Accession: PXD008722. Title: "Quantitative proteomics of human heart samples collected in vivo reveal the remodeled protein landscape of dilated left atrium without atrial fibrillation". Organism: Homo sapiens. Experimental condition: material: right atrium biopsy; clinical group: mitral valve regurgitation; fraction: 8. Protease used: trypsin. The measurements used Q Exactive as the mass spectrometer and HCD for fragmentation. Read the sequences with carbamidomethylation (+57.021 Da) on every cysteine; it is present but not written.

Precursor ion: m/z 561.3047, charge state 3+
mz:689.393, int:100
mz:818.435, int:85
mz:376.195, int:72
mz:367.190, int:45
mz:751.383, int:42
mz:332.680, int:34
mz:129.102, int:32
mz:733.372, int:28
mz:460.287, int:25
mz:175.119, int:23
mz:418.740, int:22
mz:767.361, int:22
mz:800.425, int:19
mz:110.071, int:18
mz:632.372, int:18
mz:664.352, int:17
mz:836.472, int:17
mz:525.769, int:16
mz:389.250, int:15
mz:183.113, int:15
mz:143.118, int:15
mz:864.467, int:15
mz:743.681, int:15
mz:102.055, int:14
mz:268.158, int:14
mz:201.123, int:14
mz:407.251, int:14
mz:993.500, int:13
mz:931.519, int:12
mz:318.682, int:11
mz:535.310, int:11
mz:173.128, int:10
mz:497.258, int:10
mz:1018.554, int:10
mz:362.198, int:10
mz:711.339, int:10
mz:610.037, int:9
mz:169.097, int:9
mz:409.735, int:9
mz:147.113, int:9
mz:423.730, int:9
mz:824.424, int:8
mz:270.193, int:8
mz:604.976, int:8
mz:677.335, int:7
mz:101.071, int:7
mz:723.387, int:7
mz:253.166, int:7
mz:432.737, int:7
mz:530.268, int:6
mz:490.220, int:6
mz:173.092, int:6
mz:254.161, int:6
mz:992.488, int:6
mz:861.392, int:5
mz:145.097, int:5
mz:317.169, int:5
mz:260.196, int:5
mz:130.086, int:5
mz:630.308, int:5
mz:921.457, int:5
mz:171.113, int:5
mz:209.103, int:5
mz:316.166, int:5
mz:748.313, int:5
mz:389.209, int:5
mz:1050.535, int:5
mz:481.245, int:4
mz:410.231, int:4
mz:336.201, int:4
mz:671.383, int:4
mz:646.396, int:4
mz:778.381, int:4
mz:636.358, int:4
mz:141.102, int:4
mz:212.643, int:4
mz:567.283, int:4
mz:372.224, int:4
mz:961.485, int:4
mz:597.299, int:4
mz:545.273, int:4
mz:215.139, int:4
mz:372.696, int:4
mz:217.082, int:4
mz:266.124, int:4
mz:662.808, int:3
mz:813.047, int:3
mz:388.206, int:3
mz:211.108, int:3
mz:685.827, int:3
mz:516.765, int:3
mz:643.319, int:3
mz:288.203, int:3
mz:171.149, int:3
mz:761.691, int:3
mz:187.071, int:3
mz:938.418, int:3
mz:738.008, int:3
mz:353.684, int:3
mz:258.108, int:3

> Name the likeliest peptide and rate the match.
1. LRHQESIEGATATLR [99%]

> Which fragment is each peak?
mz,ion
101.071,imm(Q)
102.055,imm(E)
110.071,imm(H)
145.097,int. AT-CO
173.092,int. AT
173.128,int. SI-CO
175.119,y1
183.113,int. SI-H2O
187.071,int. EG
201.123,int. SI
215.139,int. TL
217.082,int. ES
253.166,b2-NH3
258.108,int. QE
266.124,int. HQ
268.158,b4++
270.193,b2
288.203,y2
332.680,b5++
367.190,b6-H2O++
372.224,y3-NH3
376.195,b6++
389.250,y3
407.251,b3
423.730,b7-H2O++
432.737,b7++
460.287,y4
497.258,b8++
516.765,b9-H2O++
525.769,b9++
535.310,b4
632.372,y6
636.358,a5
664.352,b5
671.383,y7-H2O
689.393,y7
723.387,a6
733.372,b6-H2O
751.383,b6
800.425,y8-H2O
818.435,y8
836.472,a7
864.467,b7
931.519,y9
1018.554,y10
1050.535,b9

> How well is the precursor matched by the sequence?
Error in ppm: +0.9 (calculated m/z 561.3042).

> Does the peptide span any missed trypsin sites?
Cleavage did not occur after R2; the total is 1.